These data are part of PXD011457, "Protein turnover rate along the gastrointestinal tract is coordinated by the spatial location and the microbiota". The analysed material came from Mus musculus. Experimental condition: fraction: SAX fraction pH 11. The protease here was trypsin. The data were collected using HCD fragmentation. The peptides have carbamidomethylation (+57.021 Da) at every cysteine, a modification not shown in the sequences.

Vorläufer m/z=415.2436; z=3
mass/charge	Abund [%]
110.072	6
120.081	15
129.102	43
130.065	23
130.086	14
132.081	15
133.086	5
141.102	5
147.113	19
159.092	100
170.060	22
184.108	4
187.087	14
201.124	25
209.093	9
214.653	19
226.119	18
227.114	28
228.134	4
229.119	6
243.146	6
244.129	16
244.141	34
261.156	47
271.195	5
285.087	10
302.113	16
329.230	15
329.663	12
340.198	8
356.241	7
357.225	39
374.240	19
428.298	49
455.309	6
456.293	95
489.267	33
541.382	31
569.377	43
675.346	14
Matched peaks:
129.10,y1-H2O
130.09,y1-NH3
147.11,y1
159.09,imm. W
201.12,internal DI-CO
227.11,b2-NH3
228.13,internal IN
229.12,internal DI
243.15,y2-H2O
244.13,y2-NH3
244.14,b2
261.16,y2
302.11,internal WD
329.23,a3
329.66,y5-NH3++
340.20,b3-NH3
357.23,b3
374.24,y3
428.30,a4
456.29,b4
489.27,y4
541.38,a5
569.38,b5
675.35,y5
ID: SRLVLWDINK
ID confidence: very high, 99%
Molecular formula: C57H94N16O15
Calculated mass: 1242.7085 Da
Explained intensity: 80%
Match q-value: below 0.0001
Organism: Mus musculus
Neutral mass: 1242.709 Da
Order not fixed by the main ion series: S1-R2